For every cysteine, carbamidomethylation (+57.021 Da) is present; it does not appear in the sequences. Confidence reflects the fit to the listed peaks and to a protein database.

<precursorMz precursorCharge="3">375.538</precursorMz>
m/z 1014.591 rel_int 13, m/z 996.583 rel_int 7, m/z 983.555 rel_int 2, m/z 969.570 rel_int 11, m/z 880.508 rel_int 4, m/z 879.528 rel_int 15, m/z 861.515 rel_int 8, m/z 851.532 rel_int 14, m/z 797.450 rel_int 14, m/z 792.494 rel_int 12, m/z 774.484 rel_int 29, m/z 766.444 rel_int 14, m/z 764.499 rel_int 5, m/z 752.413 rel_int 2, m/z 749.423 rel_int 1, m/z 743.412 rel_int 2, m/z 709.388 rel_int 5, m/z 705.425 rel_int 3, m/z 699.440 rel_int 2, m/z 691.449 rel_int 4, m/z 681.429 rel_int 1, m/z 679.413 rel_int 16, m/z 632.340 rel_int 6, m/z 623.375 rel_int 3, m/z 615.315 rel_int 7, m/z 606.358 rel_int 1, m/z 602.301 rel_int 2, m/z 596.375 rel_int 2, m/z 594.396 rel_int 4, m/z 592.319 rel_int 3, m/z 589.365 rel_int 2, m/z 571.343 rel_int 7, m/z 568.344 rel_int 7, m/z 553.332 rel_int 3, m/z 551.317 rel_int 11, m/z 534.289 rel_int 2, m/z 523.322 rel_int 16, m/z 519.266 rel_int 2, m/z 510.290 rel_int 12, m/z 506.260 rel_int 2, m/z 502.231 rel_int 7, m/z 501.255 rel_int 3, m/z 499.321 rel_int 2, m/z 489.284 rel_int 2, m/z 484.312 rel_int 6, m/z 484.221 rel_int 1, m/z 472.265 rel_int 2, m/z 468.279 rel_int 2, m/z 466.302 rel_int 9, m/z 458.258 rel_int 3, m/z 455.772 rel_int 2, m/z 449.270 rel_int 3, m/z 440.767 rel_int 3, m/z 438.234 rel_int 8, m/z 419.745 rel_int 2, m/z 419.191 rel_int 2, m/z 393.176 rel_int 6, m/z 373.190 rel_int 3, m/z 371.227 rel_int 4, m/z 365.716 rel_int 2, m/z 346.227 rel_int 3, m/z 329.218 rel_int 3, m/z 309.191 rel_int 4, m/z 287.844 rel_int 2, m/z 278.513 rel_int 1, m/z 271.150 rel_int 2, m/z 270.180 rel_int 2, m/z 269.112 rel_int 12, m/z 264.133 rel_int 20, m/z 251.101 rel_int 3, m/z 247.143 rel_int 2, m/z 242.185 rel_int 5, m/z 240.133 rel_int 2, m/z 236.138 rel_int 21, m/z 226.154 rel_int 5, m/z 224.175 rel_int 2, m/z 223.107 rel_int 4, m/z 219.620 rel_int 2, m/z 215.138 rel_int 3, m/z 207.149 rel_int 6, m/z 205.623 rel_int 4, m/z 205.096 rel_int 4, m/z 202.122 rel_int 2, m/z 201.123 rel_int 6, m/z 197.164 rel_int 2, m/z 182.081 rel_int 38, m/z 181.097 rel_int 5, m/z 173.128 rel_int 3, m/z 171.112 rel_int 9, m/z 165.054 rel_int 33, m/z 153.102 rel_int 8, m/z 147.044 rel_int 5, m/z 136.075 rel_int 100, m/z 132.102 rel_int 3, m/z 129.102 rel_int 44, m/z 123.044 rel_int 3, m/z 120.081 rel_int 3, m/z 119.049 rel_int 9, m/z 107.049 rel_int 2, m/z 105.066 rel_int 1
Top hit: M(+15.99)PKELKLSY
Reliability: 0.99
Modified residues: oxidation on M1
Formula: C51H85N11O15S
Monoisotopic mass: 1123.5947 Da
Intensity explained: 39%
Bonds covered: 8 of 8
Source protein: Caspase recruitment domain-containing protein 8 (CARD8, Q9Y2G2)
Fragment ions: 136.075 (imm(Y)) | 182.081 (y1) | 679.413 (b6-CH4SO) | 879.528 (b8-CH4SO) | 792.494 (b7-CH4SO) | 510.290 (y4) | 269.112 (y2) | 551.317 (b5-CH4SO) | 438.234 (b4-CH4SO) | 502.231 (b4) | 615.315 (b5) | 484.312 (int(ELKL)) | 181.097 (b2-CH4SO) | 309.191 (b3-CH4SO) | 371.227 (int(KEL)) | 880.508 (y7) | 329.218 (int(KLS)) | 251.101 (y2-H2O) | 373.190 (b3) | 623.375 (y5) | 596.375 (int(PKELK)) | 468.279 (int(PKEL)) | 419.745 (b7-H2O++) | 743.412 (b6) | 499.321 (int(KELK)) | 472.265 (b8++) | 489.284 (y8++) | 752.413 (y6) | 484.221 (b4-H2O)

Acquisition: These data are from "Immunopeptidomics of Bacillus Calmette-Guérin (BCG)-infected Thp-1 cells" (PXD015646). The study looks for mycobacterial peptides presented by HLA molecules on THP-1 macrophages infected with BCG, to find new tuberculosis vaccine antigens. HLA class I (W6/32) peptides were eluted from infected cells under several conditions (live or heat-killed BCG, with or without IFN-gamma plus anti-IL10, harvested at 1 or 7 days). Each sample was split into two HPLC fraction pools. Conditions of this sample: organism: Homo sapiens infected with Mycobacterium bovis BCG; strain: THP-1; material: macrophage-like cells (PMA-differentiated); treatment: infection with BCG-GFP; extract: HLA class I-bound peptides (W6/32 immunoprecipitation); fraction: pooled even HPLC fractions. The workflow contained no protease digestion step. MS/MS acquired on Orbitrap Fusion Lumos.